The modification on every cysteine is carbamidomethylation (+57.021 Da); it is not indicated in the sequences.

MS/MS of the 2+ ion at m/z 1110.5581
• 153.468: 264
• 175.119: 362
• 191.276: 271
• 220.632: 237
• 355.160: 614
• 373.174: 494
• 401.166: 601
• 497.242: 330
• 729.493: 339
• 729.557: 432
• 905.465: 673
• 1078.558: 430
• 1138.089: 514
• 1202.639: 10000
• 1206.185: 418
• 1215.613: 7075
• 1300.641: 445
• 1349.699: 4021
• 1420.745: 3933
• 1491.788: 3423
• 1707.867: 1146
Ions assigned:
m/z 175.119: y1
m/z 373.174: a4
m/z 401.166: b4
m/z 905.465: y8
m/z 1202.639: y11
m/z 1349.699: y12
m/z 1420.745: y13
m/z 1491.788: y14
Match: EGDVLSQAAFPLSTSENVLSR
Est. probability: 0.90
Modified residues: none
Molecular formula: C95H154N26O35
Theoretical neutral mass: 2219.1070 Da
Error: -2.4 ppm
Intensity explained: 65%
Protein: Golgb1 protein (Golgb1, B2RWW2)
Protein positions: 2761-2781
Order not fixed by the main ion series: E1-V4, L5-Q7, P11-S13, T14-S20

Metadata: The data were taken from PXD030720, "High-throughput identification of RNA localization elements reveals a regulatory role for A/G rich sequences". The sample was sourced from Mus musculus. Recorded for this sample: material: RNA pull-down eluate from differentiated neuronal cell lysate; extract: desthiobiotinylated RNA affinity purification. Digested with trypsin. Instrument used: Q Exactive HF. Peaks come from MaxQuant's processed lists, in which most multiply charged fragments are given as 1+.